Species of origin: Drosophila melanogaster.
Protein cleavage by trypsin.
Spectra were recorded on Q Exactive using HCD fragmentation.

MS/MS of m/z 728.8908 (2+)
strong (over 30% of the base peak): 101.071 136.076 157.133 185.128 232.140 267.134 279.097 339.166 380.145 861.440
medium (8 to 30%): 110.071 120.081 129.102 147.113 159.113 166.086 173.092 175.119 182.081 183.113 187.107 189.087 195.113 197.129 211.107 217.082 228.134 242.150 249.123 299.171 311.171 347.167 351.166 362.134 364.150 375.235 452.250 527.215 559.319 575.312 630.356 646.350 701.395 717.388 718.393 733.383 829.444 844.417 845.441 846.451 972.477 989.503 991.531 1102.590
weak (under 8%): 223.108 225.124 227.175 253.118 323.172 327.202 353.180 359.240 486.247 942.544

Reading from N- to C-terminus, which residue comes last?
That is arginine (R).

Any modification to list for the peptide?
Yes. The peptide carries the following: deamidation on N12.

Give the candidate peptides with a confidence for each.
INASELQAALVN(deam)GR
Chance of being right: 0.99

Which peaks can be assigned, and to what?
imm. Q = 101.071, y(1) = 175.119, b(2)-17 = 211.107, b(2) = 228.134, y(2) = 232.140, b(3) = 299.171, y(3) = 347.167, y(5) = 559.319, y(6) = 630.356, y(7) = 701.395, y(8) = 829.444, y(9) = 942.544

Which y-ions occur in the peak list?
y1, y2, y3, y5, y6, y7, y8 and y9.

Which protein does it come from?
GH27120p (Pef, Q7K2L7), residues 50 to 63.